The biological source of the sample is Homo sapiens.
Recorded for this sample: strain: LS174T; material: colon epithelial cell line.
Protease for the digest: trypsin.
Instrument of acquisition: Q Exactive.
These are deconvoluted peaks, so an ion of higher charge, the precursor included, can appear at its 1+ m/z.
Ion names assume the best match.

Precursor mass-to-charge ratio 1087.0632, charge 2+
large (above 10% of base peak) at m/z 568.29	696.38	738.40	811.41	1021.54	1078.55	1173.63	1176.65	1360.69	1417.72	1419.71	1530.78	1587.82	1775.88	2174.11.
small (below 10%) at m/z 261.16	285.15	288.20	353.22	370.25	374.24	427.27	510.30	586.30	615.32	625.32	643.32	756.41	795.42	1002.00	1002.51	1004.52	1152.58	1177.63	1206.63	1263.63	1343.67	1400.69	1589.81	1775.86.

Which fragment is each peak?
261.16 y2, 285.15 b4, 374.24 y3, 568.29 b7-H2O, 586.30 b7, 615.32 a8, 643.32 b8, 696.38 y6, 738.40 b9-H2O, 756.41 b9, 795.42 b10-H2O, 811.41 y7, 1002.00 y21^2, 1002.51 y21^2 iso1, 1004.52 y9-NH3, 1021.54 y9, 1078.55 precursor-NH3^2, 1152.58 b14, 1206.63 y11, 1263.63 y12, 1343.67 y13-NH3, 1360.69 y13, 1400.69 y14-NH3, 1417.72 y14, 1530.78 y15, 1587.82 y16, 1775.88 y18

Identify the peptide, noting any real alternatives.
* GLGGIGMGLGPGGQPIDANHLNK (confidence 0.99)

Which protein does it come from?
Heterogeneous nuclear ribonucleoprotein M (HNRNPM, P52272), residues 300 to 322.

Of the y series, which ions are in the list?
y2, y3, y6, y7, y9, y11, y12, y13, y14, y15, y16, y18 and y21.